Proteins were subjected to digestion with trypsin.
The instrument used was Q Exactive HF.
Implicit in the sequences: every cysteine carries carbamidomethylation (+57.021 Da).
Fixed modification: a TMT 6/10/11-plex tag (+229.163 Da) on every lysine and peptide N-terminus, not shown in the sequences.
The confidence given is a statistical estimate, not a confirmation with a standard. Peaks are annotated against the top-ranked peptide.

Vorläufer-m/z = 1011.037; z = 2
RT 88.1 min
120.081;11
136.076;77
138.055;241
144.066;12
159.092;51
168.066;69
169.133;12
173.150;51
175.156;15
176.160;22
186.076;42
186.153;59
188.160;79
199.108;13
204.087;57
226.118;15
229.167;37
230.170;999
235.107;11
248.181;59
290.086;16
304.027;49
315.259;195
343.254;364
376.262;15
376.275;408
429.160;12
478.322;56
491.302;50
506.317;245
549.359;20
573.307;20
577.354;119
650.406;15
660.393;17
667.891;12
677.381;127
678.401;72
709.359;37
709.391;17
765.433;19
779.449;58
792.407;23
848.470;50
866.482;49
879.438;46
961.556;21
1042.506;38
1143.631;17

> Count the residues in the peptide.
The peptide is 13 residues long.

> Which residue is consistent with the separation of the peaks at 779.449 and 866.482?
gap=87.033; residue=serine (S); residue mass=87.032

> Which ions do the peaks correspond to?
y1 +K (376.275); y2 +D (491.302); y3 +W (677.381); y4 +D (792.407); y5 +S (879.438); y6 +Y (1042.506); b1 +L (343.254); b2 +Y (506.317); b3 +A (577.354); b4 +T (678.401); b5 +T (779.449); b6 +S (866.482); b4-H2O (660.393); b6-H2O (848.470); b7-H2O (961.556); a1 (315.259); a2 (478.322); a3 (549.359); a4 (650.406); int YA (235.107); immonium Y (136.076); immonium W (159.092); intact tag (230.170)

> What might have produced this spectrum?
LYATTSLYSDWDK 0.99

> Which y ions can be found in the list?
y1, y2, y3, y4, y5 and y6.

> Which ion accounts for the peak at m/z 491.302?
The ion y2 accounts for m/z 491.302: the last 2 residues (DK), charge 1+.